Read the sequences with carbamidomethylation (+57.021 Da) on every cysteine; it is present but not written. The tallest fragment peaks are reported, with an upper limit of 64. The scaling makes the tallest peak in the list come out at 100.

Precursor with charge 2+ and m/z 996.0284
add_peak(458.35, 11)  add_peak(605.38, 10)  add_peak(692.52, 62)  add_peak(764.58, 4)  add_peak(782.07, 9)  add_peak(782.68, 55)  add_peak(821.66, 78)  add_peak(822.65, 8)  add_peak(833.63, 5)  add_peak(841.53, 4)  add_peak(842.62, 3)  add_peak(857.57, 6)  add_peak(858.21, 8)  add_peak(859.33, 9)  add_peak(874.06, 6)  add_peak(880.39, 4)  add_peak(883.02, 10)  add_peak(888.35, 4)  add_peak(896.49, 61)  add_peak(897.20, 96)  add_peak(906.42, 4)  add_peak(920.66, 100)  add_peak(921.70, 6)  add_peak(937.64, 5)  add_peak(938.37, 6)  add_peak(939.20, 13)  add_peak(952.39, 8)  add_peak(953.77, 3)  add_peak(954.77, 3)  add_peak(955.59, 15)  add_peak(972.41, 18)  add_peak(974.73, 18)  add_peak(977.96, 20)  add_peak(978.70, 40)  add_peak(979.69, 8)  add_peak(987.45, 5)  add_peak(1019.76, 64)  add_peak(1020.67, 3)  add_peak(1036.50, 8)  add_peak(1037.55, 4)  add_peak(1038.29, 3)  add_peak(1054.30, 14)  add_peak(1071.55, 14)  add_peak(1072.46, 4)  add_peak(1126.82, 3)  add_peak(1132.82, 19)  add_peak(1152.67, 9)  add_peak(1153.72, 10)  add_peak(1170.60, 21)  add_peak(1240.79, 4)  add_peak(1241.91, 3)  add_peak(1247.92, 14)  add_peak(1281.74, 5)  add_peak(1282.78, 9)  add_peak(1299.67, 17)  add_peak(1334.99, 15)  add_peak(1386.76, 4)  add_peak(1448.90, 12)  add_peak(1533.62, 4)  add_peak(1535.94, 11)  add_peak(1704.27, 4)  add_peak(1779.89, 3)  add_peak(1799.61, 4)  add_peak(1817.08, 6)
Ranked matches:
#1 LLNDSNSDIVVESFGLLR (confidence 0.99)
Mods: none | Molecular formula: C87H143N23O30 | Mass error: +2.6 ppm | Explained intensity: 57% | Cleavages seen: 13 of 17 | Protein match: Synchronized import protein 1 (SYO1, Q07395) | Species: Saccharomyces cerevisiae | Residues the ladder does not order: N3-D4, G15-L17
Assignments:
y(4)+ 458.35
y(5)+ +F 605.38
y(6)+ +S 692.52
y(7)+ +E 821.66
y(8)+ +V 920.66
y(9)+ +V 1019.76
y(10)+ +I 1132.82
y(11)+ +D 1247.92
y(12)+ +S 1334.99
y(13)+ +N 1448.90
y(14)+ +S 1535.94
y(16)++ +ND 883.02
b(8)+ 859.33
b(9)+ +I 972.41
b(10)+ +V 1071.55
b(11)+ +V 1170.60
b(12)+ +E 1299.67
b(13)+ +S 1386.76
b(17)+ 1817.08
y(16)-H2O++ 874.06
b(8)-H2O+ 841.53
b(9)-NH3+ 955.59
b(11)-H2O+ 1152.67
b(11)-NH3+ 1153.72
b(12)-H2O+ 1281.74
b(12)-NH3+ 1282.78
y(7)+ isotope 822.65
y(8)+ isotope 921.70
y(9)+ isotope 1020.67
b(10)+ isotope 1072.46

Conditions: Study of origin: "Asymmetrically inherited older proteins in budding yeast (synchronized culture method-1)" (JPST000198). Sampled organism(s): Saccharomyces cerevisiae. Sample details: material: mother cells; treatment: alpha-factor synchronization; time: one cell cycle after G1 release; fraction: fraction 2. Protein digestion was performed with trypsin. Mass spectrometer used: LTQ Orbitrap. Fragment m/z values are accurate only to about 0.5.